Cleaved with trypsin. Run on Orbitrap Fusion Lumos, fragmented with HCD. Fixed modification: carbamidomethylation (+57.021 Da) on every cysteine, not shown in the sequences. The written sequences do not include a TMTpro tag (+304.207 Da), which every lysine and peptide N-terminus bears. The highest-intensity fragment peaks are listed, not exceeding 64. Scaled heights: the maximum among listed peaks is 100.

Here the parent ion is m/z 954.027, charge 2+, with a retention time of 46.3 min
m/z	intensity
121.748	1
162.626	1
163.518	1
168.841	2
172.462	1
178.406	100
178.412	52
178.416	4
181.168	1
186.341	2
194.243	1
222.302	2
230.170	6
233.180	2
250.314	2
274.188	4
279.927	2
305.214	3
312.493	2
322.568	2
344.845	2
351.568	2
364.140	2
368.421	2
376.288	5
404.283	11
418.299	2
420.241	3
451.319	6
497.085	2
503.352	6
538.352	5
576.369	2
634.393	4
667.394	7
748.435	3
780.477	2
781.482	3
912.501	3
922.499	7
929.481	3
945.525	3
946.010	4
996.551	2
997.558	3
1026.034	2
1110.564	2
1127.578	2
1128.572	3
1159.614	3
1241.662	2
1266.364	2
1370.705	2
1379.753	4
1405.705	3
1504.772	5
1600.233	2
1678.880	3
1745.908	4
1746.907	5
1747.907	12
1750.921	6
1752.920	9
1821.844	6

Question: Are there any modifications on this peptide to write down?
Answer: No modifications to list.

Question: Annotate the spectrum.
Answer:
451.319 → y1
538.352 → y2
667.394 → y3
780.477 → y4
996.551 → y6
1159.614 → y7
404.283 → b1
503.352 → b2
634.393 → b3
748.435 → b4
1127.578 → b7
376.288 → a1
305.214 → intact tag

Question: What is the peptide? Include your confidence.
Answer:
- VVMNYSEIESK - almost certain, 99%

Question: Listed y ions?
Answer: y1, y2, y3, y4, y6 and y7.

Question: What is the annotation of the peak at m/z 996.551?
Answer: m/z 996.551, ion y6, the last 6 residues (SEIESK), charge 1+.